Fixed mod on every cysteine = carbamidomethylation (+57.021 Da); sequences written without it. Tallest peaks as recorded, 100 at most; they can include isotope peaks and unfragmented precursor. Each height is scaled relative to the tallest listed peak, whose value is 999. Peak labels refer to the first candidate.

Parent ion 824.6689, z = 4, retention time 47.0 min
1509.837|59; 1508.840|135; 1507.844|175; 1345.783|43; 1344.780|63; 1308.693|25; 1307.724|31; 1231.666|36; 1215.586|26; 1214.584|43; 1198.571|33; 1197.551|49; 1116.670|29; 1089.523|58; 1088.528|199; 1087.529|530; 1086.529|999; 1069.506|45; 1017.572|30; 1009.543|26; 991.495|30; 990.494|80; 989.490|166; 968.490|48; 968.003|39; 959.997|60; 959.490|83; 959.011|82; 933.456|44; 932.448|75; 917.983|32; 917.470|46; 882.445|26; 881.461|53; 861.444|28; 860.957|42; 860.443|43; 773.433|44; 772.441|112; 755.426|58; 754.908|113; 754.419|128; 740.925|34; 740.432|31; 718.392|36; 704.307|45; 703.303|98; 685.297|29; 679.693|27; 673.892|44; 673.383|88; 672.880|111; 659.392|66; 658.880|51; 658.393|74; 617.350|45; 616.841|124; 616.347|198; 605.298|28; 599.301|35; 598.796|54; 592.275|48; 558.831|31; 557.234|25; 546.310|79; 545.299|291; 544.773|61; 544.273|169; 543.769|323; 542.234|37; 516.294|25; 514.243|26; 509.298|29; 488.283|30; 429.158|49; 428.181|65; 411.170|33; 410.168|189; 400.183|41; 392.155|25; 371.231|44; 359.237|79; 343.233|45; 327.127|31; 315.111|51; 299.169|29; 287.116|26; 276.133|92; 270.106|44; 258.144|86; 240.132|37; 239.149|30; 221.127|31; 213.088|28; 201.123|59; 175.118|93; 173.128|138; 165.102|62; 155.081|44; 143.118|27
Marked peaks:
* 155.081 = int PG
* 173.128 = a2
* 175.118 = y1
* 201.123 = b2
* 213.088 = int PN[+0.9840]
* 240.132 = b3-H2O
* 258.144 = b3
* 270.106 = int PN[+0.9840]G
* 276.133 = int FQ
* 299.169 = int GIQ
* 315.111 = int PGC
* 327.127 = int PN[+0.9840]GG
* 343.233 = a4
* 359.237 = y3
* 371.231 = b4
* 488.283 = y4
* 509.298 = b10++
* 542.234 = int PGCNI
* 543.769 = y10++
* 544.273 = y10++ isotope
* 544.773 = y10++ 2nd isotope
* 545.299 = y5
* 558.831 = b11++
* 598.796 = y11-H2O++
* 599.301 = y11-H2O++ isotope
* 616.347 = b12++
* 658.393 = y6
* 672.880 = b13++
* 673.383 = b13++ isotope
* 754.419 = b14++
* 772.441 = y7
* 860.443 = b16++
* 917.470 = b18++
* 932.448 = y8
* 933.456 = y8 isotope
* 959.011 = b19-H2O++
* 959.490 = b19-NH3++
* 959.997 = b19-NH3++ isotope
* 968.003 = b19++
* 989.490 = y9
* 990.494 = y9 isotope
* 991.495 = y9 2nd isotope
* 1017.572 = b10
* 1069.506 = y10-NH3
* 1086.529 = y10
* 1087.529 = y10 isotope
* 1088.528 = y10 2nd isotope
* 1089.523 = y10 3rd isotope
* 1116.670 = b11
* 1197.551 = y11-NH3
* 1214.584 = y11
* 1215.586 = y11 isotope
* 1231.666 = b12
* 1344.780 = b13
* 1345.783 = b13 isotope
* 1507.844 = b14
* 1508.840 = b14 isotope
* 1509.837 = b14 2nd isotope
First choice: SIGIQKPVGHVDIYPN[+0.9840]GGTFQPGCNIGEAIR
ID confidence: 0.95
Mods: deamidation on N16
Explained intensity: 75%
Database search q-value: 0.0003
Protein match: Lipoprotein lipase (LPL, P06858)
Position in protein: 220-250
Taxon: Homo sapiens
Measured neutral mass: 3294.646 Da

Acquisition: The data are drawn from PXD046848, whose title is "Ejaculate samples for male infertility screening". The sample was prepared from Homo sapiens. The study compares the proteome of whole ejaculate with the proteomes of seminal plasma and spermatozoa separated from the same ejaculate. The aim is to judge whether ejaculate can serve as a simple specimen for protein markers of male fertility. Semen came from three healthy normozoospermic fertile donors; each fraction was measured by label-free shotgun proteomics with technical replicate injections. Ejaculate split; centrifugation separated seminal plasma and PBS-washed spermatozoa. SDS lysis, 1D-gel concentration, in-gel trypsin digestion. Nano-LC (Ultimate 3000) on a Q Exactive HF Orbitrap, label-free shotgun. Experimental condition: material: seminal plasma; clinical group: healthy normozoospermic fertile. Digestion enzyme: trypsin. The experiment used Q Exactive HF as its mass spectrometer.